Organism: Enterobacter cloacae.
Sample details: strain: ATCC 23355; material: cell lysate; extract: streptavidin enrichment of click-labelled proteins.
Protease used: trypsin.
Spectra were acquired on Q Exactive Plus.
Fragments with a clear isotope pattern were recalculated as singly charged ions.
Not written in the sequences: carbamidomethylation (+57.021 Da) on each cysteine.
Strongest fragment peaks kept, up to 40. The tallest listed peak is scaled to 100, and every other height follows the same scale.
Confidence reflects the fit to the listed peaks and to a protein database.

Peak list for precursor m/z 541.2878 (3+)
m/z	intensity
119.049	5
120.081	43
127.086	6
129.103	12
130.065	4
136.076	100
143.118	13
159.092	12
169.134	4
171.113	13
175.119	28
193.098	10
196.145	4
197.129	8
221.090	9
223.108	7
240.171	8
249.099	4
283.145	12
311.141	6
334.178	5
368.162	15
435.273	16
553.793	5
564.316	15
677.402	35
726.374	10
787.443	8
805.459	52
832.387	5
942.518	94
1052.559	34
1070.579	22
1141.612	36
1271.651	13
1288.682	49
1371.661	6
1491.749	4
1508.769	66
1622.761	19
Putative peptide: LGYFAQHQLEFLR
Confidence in the match: secure
Molecular formula: C77H112N20O19
Share of listed intensity explained: 84%
Cleavages seen: 11 of 12
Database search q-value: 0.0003
Marked peaks: 175.119 y1 | 435.273 y3 | 564.316 y4 | 677.402 y5 | 805.459 y6 | 942.518 y7 | 1070.579 y8 | 1141.612 y9 | 1288.682 y10 | 726.374 y11^2 | 1508.769 y12 | 171.113 b2 | 334.178 b3 | 787.443 y6-18 | 1052.559 y8-18 | 1271.651 y10-17 | 1491.749 y12-17 | 143.118 a2 | 283.145 internal-YF-28 | 311.141 internal-YF | 368.162 internal-GYF | 120.081 immonium F | 136.076 immonium Y